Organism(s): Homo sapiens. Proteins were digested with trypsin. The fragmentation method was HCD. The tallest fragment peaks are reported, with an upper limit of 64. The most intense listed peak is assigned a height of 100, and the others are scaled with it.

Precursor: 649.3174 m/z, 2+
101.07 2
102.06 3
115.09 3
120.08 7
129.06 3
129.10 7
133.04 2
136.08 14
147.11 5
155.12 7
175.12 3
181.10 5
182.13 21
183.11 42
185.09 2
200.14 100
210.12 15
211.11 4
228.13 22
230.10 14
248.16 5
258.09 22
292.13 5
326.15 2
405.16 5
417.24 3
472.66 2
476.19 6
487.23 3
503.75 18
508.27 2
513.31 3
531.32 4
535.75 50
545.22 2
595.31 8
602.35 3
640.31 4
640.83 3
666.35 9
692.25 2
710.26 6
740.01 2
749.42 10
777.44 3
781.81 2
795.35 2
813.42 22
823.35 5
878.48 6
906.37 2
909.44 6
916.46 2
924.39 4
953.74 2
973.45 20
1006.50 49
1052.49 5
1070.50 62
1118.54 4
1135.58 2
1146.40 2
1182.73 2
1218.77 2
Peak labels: 147.11: y1 +K, 248.16: y2 +T, 595.31: y5 +SM[Oxidation]L, 666.35: y6 +A, 813.42: y7 +F, 973.45: y8 +C[Carbamidomethyl], 487.23: y8^2+, 1070.50: y9 +P, 535.75: y9^2+, 228.13: b2 +QV, 129.10: y1-H2O, 531.32: y5-CH4SO, 602.35: y6-CH4SO, 749.42: y7-CH4SO, 909.44: y8-CH4SO, 1006.50: y9-CH4SO, 1052.49: y9-H2O, 503.75: y9-CH4SO^2+, 210.12: b2-H2O, 211.11: b2-NH3, 101.07: a1, 200.14: a2, 640.31: parent-H2O^2+, 230.10: int(PC[Carbamidomethyl]-CO), 258.09: int(PC[Carbamidomethyl]), 405.16: int(PC[Carbamidomethyl]F), 476.19: int(PC[Carbamidomethyl]FA), 710.26: int(PC[Carbamidomethyl]FASM[Oxidation]), 120.08: immonium F, 133.04: immonium C(cam)
Plausible peptides:
* QVPC[Carbamidomethyl]FASM[Oxidation]LTK	secure
Mods: carbamidomethylation on C4 and oxidation on M8 | Theoretical neutral mass: 1296.6206 Da | Precursor error: -0.3 ppm | Neutral mass: 1296.620 Da